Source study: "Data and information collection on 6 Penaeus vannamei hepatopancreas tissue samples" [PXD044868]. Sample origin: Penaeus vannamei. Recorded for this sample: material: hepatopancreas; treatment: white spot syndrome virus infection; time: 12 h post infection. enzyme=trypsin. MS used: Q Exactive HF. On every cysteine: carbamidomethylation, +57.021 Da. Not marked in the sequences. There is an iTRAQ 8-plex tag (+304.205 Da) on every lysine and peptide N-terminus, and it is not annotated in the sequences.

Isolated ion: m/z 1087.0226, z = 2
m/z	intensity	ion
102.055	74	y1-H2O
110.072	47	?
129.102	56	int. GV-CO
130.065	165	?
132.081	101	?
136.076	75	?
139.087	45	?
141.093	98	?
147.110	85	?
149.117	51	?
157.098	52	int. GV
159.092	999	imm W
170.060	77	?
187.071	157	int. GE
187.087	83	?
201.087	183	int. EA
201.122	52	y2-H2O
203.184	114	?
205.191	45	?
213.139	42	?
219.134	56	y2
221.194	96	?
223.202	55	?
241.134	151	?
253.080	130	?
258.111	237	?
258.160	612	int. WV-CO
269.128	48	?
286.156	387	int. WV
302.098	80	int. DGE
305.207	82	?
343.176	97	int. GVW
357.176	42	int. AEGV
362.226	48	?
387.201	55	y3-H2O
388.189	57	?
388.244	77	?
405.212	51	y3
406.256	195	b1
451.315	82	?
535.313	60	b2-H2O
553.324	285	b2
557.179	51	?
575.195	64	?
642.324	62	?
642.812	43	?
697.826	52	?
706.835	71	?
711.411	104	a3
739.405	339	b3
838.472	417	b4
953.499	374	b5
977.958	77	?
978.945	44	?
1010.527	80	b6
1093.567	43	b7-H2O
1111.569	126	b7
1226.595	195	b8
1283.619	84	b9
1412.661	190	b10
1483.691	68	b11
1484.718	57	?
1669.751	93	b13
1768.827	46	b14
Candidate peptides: {"TFWVDGTDGEAEGVWVT": "99%"}
PTMs: only the fixed ones; Calculated monoisotopic mass: 2172.0318 Da; Mass error: -0.5 ppm; Bond coverage: 14 of 16; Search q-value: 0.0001; Taxon: Penaeus vannamei; Peptide ends: one end was not made by the enzyme